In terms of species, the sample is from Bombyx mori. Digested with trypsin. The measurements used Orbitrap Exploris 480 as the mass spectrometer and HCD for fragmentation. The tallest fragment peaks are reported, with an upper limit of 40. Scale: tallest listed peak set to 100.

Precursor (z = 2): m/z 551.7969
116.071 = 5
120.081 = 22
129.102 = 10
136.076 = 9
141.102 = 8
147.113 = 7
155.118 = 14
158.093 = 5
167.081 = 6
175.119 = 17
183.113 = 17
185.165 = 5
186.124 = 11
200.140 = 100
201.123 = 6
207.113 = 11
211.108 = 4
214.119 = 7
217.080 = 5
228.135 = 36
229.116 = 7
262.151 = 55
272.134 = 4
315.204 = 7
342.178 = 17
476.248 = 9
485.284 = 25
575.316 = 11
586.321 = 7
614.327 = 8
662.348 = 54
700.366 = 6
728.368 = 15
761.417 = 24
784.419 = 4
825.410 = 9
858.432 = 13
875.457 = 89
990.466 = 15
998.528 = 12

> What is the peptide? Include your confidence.
NINVSVVDSR 0.99

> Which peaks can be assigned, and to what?
y1-NH3+ 158.093
y1+ 175.119
NV-CO internal 186.124
a2+ 200.140
b2-NH3+ 211.108
NV internal 214.119
b2+ 228.135
y2+ 262.151
b3+ 342.178
y4+ 476.248
y5+ 575.316
y6+ 662.348
y7+ 761.417
y8-NH3+ 858.432
y8+ 875.457